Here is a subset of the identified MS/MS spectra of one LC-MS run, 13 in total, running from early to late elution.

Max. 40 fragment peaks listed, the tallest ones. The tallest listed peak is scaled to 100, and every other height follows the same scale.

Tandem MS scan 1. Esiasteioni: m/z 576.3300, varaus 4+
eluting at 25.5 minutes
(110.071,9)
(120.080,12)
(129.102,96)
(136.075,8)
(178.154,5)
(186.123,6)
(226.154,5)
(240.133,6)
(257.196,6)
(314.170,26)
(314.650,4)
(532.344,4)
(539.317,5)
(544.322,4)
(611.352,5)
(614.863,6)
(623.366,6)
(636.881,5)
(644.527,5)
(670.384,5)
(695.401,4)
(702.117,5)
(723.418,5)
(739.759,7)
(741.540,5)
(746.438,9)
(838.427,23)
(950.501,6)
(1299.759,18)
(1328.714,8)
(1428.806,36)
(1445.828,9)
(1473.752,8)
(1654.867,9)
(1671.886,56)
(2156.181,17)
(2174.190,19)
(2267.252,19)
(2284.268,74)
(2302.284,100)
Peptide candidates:
1) FGIRAKRAKEAAEQDVEKKK, probability 0.90
Molecular formula: C100H172N32O30 | Precursor error: -0.4 ppm | Intensity explained: 57% | Measured neutral mass: 2301.291 Da
Explained peaks: {"532.344": "y_4", "746.438": "y_6", "614.863": "b_11^2", "1299.759": "b_12", "1428.806": "b_13", "1671.886": "b_15", "950.501": "b_17^2", "2156.181": "b_19", "129.102": "y_1-H2O", "257.196": "y_2-H2O", "1654.867": "b_15-NH3", "2302.284": "parent", "120.080": "F immonium"}

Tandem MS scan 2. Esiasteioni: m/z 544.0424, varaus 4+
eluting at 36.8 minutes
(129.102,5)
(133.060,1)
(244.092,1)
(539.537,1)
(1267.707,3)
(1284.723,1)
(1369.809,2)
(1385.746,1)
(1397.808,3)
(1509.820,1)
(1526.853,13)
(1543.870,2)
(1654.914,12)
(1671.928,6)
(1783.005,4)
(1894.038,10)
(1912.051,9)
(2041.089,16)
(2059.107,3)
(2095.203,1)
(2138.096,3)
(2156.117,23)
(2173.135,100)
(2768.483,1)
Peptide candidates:
1) ARRASWRIISSIEQKEEN, probability 0.90
Molecular formula: C92H153N31O30 | Precursor error: +0.2 ppm | Intensity explained: 80% | Organism: Bos taurus | Measured neutral mass: 2172.140 Da
Explained peaks: {"133.060": "y_1", "1284.723": "b_11", "1397.808": "b_12", "1526.853": "b_13", "1654.914": "b_14", "1783.005": "b_15", "1912.051": "b_16", "2041.089": "b_17", "244.092": "y_2-H2O", "1267.707": "b_11-NH3", "1509.820": "b_13-NH3", "1894.038": "b_16-H2O", "1369.809": "a_12", "539.537": "parent-H2O^4", "2173.135": "parent"}

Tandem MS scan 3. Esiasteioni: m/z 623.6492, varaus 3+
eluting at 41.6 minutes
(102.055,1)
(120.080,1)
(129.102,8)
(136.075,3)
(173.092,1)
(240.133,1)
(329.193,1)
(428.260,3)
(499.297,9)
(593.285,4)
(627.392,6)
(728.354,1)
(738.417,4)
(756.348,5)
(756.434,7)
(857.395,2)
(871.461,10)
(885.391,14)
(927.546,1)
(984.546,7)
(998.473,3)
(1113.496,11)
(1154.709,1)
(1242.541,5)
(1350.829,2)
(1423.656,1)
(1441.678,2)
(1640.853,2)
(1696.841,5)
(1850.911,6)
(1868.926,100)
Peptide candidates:
1) RGLYCYELDEKAVRPG, probability 0.99
Molecular formula: C82H129N23O25S | Precursor error: +0.4 ppm | Intensity explained: 90% | Organism: Bos taurus | Measured neutral mass: 1867.926 Da
Explained peaks: {"173.092": "y_2", "329.193": "y_3", "428.260": "y_4", "499.297": "y_5", "627.392": "y_6", "756.434": "y_7", "871.461": "y_8", "984.546": "y_9", "593.285": "b_5", "756.348": "b_6", "885.391": "b_7", "998.473": "b_8", "1113.496": "b_9", "1242.541": "b_10", "1441.678": "b_12", "1696.841": "b_14", "738.417": "y_7-H2O", "1423.656": "b_12-H2O", "728.354": "a_6", "857.395": "a_7", "1868.926": "parent", "102.055": "E immonium", "136.075": "Y immonium"}

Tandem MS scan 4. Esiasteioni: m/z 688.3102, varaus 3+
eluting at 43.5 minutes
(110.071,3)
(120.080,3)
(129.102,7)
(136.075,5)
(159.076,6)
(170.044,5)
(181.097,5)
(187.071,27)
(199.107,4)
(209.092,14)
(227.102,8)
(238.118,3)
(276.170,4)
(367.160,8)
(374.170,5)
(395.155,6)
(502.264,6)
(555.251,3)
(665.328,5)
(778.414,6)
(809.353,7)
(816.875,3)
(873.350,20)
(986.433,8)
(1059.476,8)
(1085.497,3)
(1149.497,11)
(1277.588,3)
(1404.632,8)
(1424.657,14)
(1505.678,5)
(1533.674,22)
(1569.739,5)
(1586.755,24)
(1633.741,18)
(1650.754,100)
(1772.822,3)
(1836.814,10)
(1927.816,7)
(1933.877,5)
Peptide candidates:
1) EPGEPEFKYIGNM[Oxidation]HGNEV, probability 0.99
Molecular formula: C90H131N23O31S | Precursor error: -0.7 ppm | Intensity explained: 84% | Organism: Bos taurus | Measured neutral mass: 2061.909 Da
Explained peaks: {"555.251": "y_5", "873.350": "y_8", "986.433": "y_9", "1149.497": "y_10", "1277.588": "y_11", "1424.657": "y_12", "1650.754": "y_14", "1836.814": "y_16", "1933.877": "y_17", "227.102": "b_2", "809.353": "y_8-CH4SO", "1085.497": "y_10-CH4SO", "1586.755": "y_14-CH4SO", "1633.741": "y_14-NH3", "816.875": "y_14-H2O^2", "1772.822": "y_16-CH4SO", "209.092": "b_2-H2O", "395.155": "b_4-H2O", "1059.476": "b_9-H2O", "1927.816": "b_17-H2O", "199.107": "a_2", "159.076": "GE-CO internal", "187.071": "GE internal", "276.170": "FK internal", "374.170": "PEF internal", "502.264": "PEFK internal", "665.328": "PEFKY internal", "778.414": "PEFKYI internal", "110.071": "H immonium", "120.080": "F immonium", "136.075": "Y immonium"}

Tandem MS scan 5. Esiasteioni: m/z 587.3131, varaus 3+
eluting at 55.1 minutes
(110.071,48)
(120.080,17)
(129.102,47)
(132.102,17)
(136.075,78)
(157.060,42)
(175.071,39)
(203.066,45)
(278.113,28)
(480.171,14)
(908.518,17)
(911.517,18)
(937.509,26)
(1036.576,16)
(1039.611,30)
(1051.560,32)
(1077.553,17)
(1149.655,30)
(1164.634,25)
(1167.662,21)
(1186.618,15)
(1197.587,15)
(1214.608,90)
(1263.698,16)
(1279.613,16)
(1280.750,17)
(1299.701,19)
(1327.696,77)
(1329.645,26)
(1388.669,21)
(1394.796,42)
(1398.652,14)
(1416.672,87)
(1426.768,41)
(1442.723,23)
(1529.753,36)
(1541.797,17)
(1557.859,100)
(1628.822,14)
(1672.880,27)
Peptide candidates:
1) SDYNIQKESTLHLVL, probability 0.99
Molecular formula: C78H126N20O26 | Precursor error: +1.3 ppm | Intensity explained: 56% | Measured neutral mass: 1758.917 Da
Explained peaks: {"132.102": "y_1", "911.517": "y_8", "1039.611": "y_9", "1167.662": "y_10", "1280.750": "y_11", "1394.796": "y_12", "1557.859": "y_13", "1672.880": "y_14", "203.066": "b_2", "480.171": "b_4", "1279.613": "b_11", "1416.672": "b_12", "1529.753": "b_13", "1628.822": "b_14", "1149.655": "y_10-H2O", "1398.652": "b_12-H2O", "175.071": "a_2", "1388.669": "a_12", "278.113": "YN internal", "110.071": "H immonium", "136.075": "Y immonium"}

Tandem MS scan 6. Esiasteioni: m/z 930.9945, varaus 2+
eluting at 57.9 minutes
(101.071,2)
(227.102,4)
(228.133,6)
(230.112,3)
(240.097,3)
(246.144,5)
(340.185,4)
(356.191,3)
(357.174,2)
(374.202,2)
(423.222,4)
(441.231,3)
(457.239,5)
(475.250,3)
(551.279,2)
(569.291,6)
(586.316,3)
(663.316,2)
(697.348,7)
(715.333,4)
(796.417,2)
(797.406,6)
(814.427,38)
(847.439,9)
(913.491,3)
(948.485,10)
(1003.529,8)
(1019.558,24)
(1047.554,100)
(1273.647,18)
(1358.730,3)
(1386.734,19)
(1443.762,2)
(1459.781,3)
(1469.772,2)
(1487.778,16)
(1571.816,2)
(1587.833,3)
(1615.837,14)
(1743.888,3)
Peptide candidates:
1) SQQYRALTVPELTQQV, probability 0.99
Molecular formula: C81H133N23O27 | Precursor error: +0.2 ppm | Intensity explained: 92% | Organism: Bos taurus | Measured neutral mass: 1859.974 Da
Explained peaks: {"246.144": "y_2", "374.202": "y_3", "475.250": "y_4", "814.427": "y_7", "913.491": "y_8", "663.316": "b_5", "847.439": "b_7", "948.485": "b_8", "1047.554": "b_9", "1273.647": "b_11", "1386.734": "b_12", "1487.778": "b_13", "1615.837": "b_14", "1743.888": "b_15", "228.133": "y_2-H2O", "356.191": "y_3-H2O", "357.174": "y_3-NH3", "457.239": "y_4-H2O", "796.417": "y_7-H2O", "797.406": "y_7-NH3", "1469.772": "b_13-H2O", "1019.558": "a_9", "1358.730": "a_12", "1459.781": "a_13", "1587.833": "a_14", "227.102": "PE internal", "230.112": "TQ internal", "340.185": "PEL internal", "441.231": "PELT internal", "569.291": "PELTQ internal", "697.348": "PELTQQ internal", "101.071": "Q immonium"}

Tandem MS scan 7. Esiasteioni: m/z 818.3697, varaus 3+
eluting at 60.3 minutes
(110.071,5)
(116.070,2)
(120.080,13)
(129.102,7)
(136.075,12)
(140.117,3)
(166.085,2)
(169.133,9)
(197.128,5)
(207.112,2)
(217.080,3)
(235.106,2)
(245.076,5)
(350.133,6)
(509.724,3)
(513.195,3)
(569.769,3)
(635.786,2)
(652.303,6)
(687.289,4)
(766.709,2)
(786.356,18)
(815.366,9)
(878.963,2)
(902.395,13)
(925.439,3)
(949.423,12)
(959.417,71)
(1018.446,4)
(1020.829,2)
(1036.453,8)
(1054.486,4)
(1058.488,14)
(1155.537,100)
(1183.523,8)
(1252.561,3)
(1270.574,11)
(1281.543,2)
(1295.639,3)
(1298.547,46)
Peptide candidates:
1) DEEGKGAVYSFDPVGSYQRDSF, probability 0.99
Molecular formula: C108H153N27O39 | Precursor error: +2.2 ppm | Intensity explained: 91% | Organism: Bos taurus | Measured neutral mass: 2452.087 Da
Explained peaks: {"166.085": "y_1", "652.303": "y_5", "815.366": "y_6", "902.395": "y_7", "959.417": "y_8", "1058.488": "y_9", "1155.537": "y_10", "1270.574": "y_11", "635.786": "y_11^2", "245.076": "b_2", "687.289": "b_7", "786.356": "b_8", "949.423": "b_9", "1036.453": "b_10", "1183.523": "b_11", "1298.547": "b_12", "235.106": "y_2-H2O", "350.133": "y_3-H2O", "1252.561": "y_11-H2O", "1018.446": "b_10-H2O", "509.724": "b_10-H2O^2", "217.080": "a_2", "169.133": "PV-CO internal", "197.128": "PV internal", "513.195": "YSFD internal", "120.080": "F immonium", "136.075": "Y immonium"}

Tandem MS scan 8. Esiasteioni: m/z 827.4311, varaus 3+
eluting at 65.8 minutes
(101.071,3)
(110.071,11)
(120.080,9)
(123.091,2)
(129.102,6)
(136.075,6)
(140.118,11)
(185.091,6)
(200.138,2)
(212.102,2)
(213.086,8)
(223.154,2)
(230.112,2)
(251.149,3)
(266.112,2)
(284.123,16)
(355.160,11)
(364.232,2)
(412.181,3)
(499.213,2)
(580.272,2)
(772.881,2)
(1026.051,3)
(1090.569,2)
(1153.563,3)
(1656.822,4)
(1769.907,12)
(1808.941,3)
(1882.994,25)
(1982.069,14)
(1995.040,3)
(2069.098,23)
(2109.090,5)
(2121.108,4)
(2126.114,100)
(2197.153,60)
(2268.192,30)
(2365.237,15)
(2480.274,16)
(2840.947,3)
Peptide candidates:
1) DPAAGSVILLENLRFHVEEEGKG, probability 0.90
Molecular formula: C109H174N30O36 | Precursor error: +0.3 ppm | Intensity explained: 86% | Measured neutral mass: 2479.271 Da
Explained peaks: {"1656.822": "y_14", "1769.907": "y_15", "1882.994": "y_16", "1982.069": "y_17", "2069.098": "y_18", "2126.114": "y_19", "2197.153": "y_20", "2268.192": "y_21", "2365.237": "y_22", "213.086": "b_2", "284.123": "b_3", "355.160": "b_4", "412.181": "b_5", "499.213": "b_6", "1026.051": "y_18-H2O^2", "2109.090": "y_19-NH3", "1090.569": "y_20-NH3^2", "266.112": "b_3-H2O", "580.272": "b_7-H2O", "185.091": "a_2", "2480.274": "parent", "110.071": "H immonium", "120.080": "F immonium"}

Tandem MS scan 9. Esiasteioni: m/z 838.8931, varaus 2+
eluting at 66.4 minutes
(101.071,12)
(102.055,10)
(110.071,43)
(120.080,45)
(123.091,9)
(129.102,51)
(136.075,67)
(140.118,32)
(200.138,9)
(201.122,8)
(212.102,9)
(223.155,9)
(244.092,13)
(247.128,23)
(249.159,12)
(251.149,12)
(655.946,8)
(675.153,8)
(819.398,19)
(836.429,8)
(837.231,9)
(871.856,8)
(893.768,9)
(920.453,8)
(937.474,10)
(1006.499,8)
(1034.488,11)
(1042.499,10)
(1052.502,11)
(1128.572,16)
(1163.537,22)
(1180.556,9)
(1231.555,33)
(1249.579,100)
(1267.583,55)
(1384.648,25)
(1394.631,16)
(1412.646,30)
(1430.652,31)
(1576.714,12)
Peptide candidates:
1) QDGFKFLTDQSYID, probability 0.99
Molecular formula: C76H109N17O26 | Precursor error: -0.8 ppm | Intensity explained: 57% | Organism: Bos taurus | Measured neutral mass: 1675.772 Da
Explained peaks: {"247.128": "y_2", "244.092": "b_2", "836.429": "b_7", "937.474": "b_8", "1052.502": "b_9", "1180.556": "b_10", "1267.583": "b_11", "1430.652": "b_12", "819.398": "b_7-NH3", "920.453": "b_8-NH3", "1034.488": "b_9-H2O", "1163.537": "b_10-NH3", "1249.579": "b_11-H2O", "1412.646": "b_12-H2O", "101.071": "a_1", "120.080": "F immonium", "136.075": "Y immonium"}

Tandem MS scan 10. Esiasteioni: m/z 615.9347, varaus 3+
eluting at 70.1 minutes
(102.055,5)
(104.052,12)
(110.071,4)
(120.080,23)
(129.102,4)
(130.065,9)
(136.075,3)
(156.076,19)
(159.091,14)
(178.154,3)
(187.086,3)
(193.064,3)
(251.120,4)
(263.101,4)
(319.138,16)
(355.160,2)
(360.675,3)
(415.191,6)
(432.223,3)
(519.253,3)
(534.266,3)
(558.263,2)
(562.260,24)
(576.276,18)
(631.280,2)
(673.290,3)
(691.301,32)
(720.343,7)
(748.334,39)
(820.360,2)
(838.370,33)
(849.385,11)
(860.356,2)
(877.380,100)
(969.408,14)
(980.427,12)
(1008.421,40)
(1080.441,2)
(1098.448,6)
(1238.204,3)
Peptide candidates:
1) REEFWEMFDGSLYH, probability 0.99
Molecular formula: C85H112N20O25S | Precursor error: -0.3 ppm | Intensity explained: 93% | Organism: Bos taurus | Measured neutral mass: 1844.782 Da
Explained peaks: {"156.076": "y_1", "319.138": "y_2", "432.223": "y_3", "519.253": "y_4", "576.276": "y_5", "691.301": "y_6", "838.370": "y_7", "969.408": "y_8", "1098.448": "y_9", "415.191": "b_3", "562.260": "b_4", "748.334": "b_5", "877.380": "b_6", "1008.421": "b_7", "558.263": "y_5-H2O", "673.290": "y_6-H2O", "820.360": "y_7-H2O", "1080.441": "y_9-H2O", "860.356": "b_6-NH3", "534.266": "a_4", "720.343": "a_5", "849.385": "a_6", "980.427": "a_7", "263.101": "FD internal", "102.055": "E immonium", "104.052": "M immonium", "110.071": "H immonium", "120.080": "F immonium", "136.075": "Y immonium", "159.091": "W immonium"}

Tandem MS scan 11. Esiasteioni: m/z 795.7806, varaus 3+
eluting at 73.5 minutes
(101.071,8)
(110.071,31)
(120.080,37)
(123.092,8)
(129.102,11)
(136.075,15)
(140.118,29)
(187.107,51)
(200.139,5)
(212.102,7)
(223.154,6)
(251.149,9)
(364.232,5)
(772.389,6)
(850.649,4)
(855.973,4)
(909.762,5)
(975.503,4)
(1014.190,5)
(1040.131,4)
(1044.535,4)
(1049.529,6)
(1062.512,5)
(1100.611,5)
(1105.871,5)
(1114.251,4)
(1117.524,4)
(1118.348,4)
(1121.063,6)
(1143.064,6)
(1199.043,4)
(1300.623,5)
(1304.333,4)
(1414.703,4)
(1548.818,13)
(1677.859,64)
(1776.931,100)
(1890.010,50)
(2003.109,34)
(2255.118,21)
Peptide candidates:
1) GVPLYRHIADLAGNAEVILPVPA, probability 0.90
Molecular formula: C110H177N29O30 | Precursor error: -0.7 ppm | Intensity explained: 64% | Organism: Bos taurus | Measured neutral mass: 2384.320 Da
Explained peaks: {"187.107": "y_2", "1548.818": "b_15", "1677.859": "b_16", "1776.931": "b_17", "1890.010": "b_18", "2003.109": "b_19", "129.102": "a_2", "223.154": "HI-CO internal", "251.149": "HI internal", "110.071": "H immonium", "136.075": "Y immonium"}

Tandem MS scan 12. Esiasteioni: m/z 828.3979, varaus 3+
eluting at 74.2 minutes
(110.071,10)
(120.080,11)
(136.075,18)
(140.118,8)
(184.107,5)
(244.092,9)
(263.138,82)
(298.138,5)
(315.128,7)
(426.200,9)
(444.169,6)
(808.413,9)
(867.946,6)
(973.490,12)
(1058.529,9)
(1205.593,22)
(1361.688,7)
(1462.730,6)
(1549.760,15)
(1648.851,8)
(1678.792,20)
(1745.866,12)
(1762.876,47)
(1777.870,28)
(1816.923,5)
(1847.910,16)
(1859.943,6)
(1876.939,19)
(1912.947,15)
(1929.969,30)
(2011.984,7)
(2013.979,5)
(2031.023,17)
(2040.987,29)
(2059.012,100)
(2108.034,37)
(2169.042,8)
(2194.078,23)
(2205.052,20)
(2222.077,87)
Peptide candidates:
1) DAGAEYVVESTGVFTTMEKAGAHL, probability 0.90
Molecular formula: C108H167N27O38S | Precursor error: +1.3 ppm | Intensity explained: 35% | Measured neutral mass: 2482.172 Da
Explained peaks: {"1058.529": "y_10", "1205.593": "y_11", "1361.688": "y_13", "1462.730": "y_14", "1549.760": "y_15", "1678.792": "y_16", "1777.870": "y_17", "1876.939": "y_18", "2169.042": "y_20", "244.092": "b_3", "315.128": "b_4", "444.169": "b_5", "2222.077": "y_21-H2O", "110.071": "H immonium", "120.080": "F immonium", "136.075": "Y immonium"}

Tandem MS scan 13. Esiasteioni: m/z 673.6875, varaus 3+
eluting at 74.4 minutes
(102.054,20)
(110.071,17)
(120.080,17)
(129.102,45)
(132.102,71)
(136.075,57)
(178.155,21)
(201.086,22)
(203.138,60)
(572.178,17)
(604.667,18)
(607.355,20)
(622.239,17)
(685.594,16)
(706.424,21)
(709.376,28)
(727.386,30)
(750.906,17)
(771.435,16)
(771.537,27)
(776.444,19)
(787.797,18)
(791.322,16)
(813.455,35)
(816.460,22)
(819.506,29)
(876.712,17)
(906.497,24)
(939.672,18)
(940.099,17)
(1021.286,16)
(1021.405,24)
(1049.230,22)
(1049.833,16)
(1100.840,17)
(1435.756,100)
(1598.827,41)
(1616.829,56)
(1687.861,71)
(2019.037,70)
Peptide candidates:
1) EKHVLVILTDMSSYAEAL, probability 0.90
Molecular formula: C90H147N21O29S | Precursor error: +0.6 ppm | Intensity explained: 57% | Measured neutral mass: 2018.041 Da
Explained peaks: {"132.102": "y_1", "203.138": "y_2", "607.355": "b_5", "706.424": "b_6", "819.506": "b_7", "727.386": "b_13^2", "1616.829": "b_14", "1687.861": "b_15", "1435.756": "b_13-H2O", "1598.827": "b_14-H2O", "102.054": "a_1", "2019.037": "parent", "201.086": "AE internal", "110.071": "H immonium", "136.075": "Y immonium"}

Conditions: The sample material stems from Bos taurus. No protease was used to prepare these peptides.